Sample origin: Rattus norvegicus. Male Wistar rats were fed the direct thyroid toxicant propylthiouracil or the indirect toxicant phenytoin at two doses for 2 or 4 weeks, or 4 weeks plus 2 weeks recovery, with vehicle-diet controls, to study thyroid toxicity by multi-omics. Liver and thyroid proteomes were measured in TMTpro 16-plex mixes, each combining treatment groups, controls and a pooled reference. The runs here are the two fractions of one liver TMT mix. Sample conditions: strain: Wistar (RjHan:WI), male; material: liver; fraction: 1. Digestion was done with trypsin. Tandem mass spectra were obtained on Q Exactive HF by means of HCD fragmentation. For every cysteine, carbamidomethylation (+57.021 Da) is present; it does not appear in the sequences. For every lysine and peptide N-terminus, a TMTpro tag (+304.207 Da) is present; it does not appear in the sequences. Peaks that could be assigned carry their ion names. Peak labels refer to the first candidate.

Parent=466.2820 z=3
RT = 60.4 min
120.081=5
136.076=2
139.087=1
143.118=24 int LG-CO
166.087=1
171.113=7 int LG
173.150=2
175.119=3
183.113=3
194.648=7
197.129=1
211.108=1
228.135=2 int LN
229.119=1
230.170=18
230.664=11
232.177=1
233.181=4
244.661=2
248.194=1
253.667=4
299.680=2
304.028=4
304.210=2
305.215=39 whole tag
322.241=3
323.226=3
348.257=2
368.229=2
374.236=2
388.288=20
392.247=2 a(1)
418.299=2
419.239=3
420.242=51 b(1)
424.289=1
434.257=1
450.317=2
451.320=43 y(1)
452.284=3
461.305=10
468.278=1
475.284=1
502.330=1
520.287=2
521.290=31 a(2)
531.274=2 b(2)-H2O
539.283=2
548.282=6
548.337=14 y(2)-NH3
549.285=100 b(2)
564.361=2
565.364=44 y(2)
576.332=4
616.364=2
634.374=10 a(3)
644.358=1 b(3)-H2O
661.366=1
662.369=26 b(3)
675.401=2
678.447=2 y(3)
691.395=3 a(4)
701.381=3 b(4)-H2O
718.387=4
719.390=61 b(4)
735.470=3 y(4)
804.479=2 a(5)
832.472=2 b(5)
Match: DELGLNK
Chance of being right: 0.99
PTMs: only the fixed ones; Precursor error: +1.6 ppm; Precursor neutral mass: 1395.824 Da